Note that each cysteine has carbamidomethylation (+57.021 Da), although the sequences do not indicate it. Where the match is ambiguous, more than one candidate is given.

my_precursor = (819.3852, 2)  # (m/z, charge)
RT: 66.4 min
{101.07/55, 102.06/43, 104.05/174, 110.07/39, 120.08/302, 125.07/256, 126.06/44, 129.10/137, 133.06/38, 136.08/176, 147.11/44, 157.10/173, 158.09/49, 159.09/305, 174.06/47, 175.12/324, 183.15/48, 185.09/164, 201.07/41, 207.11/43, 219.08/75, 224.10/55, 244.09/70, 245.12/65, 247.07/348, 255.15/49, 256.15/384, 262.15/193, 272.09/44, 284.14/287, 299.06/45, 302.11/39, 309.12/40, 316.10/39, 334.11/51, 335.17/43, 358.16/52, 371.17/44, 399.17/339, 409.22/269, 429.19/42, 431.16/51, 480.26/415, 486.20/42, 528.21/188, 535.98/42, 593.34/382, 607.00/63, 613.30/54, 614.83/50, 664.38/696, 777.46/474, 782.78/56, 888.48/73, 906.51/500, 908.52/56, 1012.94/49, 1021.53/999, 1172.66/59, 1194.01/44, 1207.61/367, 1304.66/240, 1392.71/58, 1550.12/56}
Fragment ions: y9 1021.53, y6 664.38, y8 906.51, y7 777.46, y4 480.26, int. PW-CO 256.15, y5 593.34, y10 1207.61, b2 247.07, int. PWD 399.17, y1 175.12, imm W 159.09, imm F 120.08, int. PW 284.14, y3 409.22, y11 1304.66, y2 262.15, int. PWDE 528.21, imm M 104.05, int. SP-CO 157.10, int. SP 185.09, a2 219.08, y2-NH3 245.12, int. DEL 358.16, b3 334.11, b4 431.16, y1-NH3 158.09, int. SPW 371.17, imm E 102.06, int. DSPW 486.20, int. DELA 429.19, int. WD 302.11, b3-H2O 316.10
Candidate peptides:
1) MDSPWDELALAFSR: very high
Protein: Trimeric intracellular cation channel type B (TMEM38B, Q9NVV0)
Residues: 1-14
Organism: Homo sapiens

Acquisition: Taxon: Homo sapiens. Sample details: material: ejaculated spermatozoa. Digestion protease: trypsin. The data were collected using HCD fragmentation.